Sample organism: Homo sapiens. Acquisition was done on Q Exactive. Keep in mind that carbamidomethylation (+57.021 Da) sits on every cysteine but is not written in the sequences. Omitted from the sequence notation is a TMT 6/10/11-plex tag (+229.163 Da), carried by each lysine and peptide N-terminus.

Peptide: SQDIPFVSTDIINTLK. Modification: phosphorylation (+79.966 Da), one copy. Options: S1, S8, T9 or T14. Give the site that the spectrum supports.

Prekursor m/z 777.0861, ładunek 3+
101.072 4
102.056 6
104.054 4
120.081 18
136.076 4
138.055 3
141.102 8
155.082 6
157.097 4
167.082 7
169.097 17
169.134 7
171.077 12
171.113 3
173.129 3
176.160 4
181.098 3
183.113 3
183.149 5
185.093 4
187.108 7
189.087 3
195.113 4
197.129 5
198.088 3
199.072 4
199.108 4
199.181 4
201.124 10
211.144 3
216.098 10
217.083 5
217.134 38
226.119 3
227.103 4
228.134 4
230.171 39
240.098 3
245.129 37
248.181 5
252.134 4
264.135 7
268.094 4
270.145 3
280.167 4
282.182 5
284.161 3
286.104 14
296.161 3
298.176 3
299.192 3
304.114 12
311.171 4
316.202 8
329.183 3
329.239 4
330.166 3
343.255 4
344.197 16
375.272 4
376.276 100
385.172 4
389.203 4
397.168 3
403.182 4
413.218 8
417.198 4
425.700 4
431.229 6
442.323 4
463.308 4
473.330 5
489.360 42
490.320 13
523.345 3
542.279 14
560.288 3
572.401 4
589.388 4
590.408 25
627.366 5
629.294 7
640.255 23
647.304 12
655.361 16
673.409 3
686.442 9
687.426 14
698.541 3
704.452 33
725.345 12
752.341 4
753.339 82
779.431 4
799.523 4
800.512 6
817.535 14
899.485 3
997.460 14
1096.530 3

The modification is located at S1, i.e. S[Phospho]QDIPFVSTDIINTLK. What is seen for b3+ at 640.255, b4+ at 753.339 and b6+ at 997.460 fits S1 and does not fit S8. ion(s): b3+ at 640.255, b4+ at 753.339 and b6+ at 997.460 | fits: S1 | does not fit: T9. The ions y3+ at 590.408, y4+ at 704.452 and b4+ at 753.339 fit S1 and not T14.

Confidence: secure, 99%
Annotation: 101.072 Imm-Q | 120.081 Imm-F | 169.097 internal-VS-H2O | 171.077 internal-ST-H2O | 183.149 internal-IP-CO | 187.108 internal-VS | 189.087 internal-ST | 198.088 internal-NT-H2O | 199.072 internal-TD-H2O | 211.144 internal-IP | 216.098 internal-NT | 217.083 internal-TD | 217.134 internal-PF-CO | 228.134 internal-IN | 230.171 cleaved tag | 245.129 internal-PF | 286.104 internal-STD-H2O | 304.114 internal-STD | 311.171 internal-INT-H2O | 329.183 internal-INT | 330.166 internal-TDI | 344.197 internal-PFV | 376.276 y1+ | 397.168 b1+ | 403.182 internal-VSTD | 417.198 internal-STDI | 431.229 internal-PFVS | 489.360 y2+ | 542.279 b3-H3PO4+ | 572.401 y3-H2O+ | 590.408 y3+ | 640.255 b3+ | 647.304 internal-PFVSTD | 655.361 b4-H3PO4+ | 686.442 y4-H2O+ | 687.426 y4-NH3+ | 704.452 y4+ | 725.345 a4+ | 753.339 b4+ | 799.523 y5-H2O+ | 800.512 y5-NH3+ | 817.535 y5+ | 899.485 b6-H3PO4+ | 997.460 b6+ | 1096.530 b7+